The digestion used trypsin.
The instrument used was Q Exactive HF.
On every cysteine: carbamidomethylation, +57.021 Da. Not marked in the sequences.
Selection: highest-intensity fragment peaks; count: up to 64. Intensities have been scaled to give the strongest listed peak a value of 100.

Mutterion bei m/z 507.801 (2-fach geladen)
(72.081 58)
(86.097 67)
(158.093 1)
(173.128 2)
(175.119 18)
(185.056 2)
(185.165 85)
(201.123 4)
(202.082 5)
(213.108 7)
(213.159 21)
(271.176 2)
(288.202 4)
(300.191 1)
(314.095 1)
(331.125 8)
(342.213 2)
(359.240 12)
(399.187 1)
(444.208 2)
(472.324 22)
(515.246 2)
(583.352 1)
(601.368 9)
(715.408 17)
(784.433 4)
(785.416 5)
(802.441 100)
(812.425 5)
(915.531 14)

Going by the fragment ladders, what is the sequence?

Precursor m/z = 507.801, charge = 2+, neutral mass = 1013.587 Da.

With water plus a proton (19.018) as the starting point, the y ladder from the C-terminus reads:
y1 175.119: +156.101 = R
y2 288.202: +113.083 = L/I
y3 359.240: +71.038 = A
y4 472.324: +113.084 = L/I
y5 601.368: +129.044 = E
y6 715.408: +114.040 = N
y7 802.441: +87.033 = S
y8 915.531: +113.090 = L/I
Last y ion to MH+: 99.06 = V

The b series is read from the N-terminus and starts from a proton (1.007):
b2 213.159: +212.152 = tentatively L/I + V, order unknown
b3 300.191: +87.032 = S

The peptide comes out as VLSNELALR, calculated mass 1013.587 Da. Caveat: nothing in these steps tells L from I.

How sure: 99%
Ion assignments:
  72.081 immonium V
  86.097 immonium L/I
  158.093 y1-NH3
  173.128 int LS-CO
  175.119 y1
  185.165 a2
  201.123 int LS
  202.082 int SN
  213.159 b2
  271.176 y2-NH3
  288.202 y2
  300.191 b3
  331.125 int SNE
  342.213 y3-NH3
  359.240 y3
  444.208 int LSNE
  472.324 y4
  583.352 y5-H2O
  601.368 y5
  715.408 y6
  784.433 y7-H2O
  785.416 y7-NH3
  802.441 y7
  915.531 y8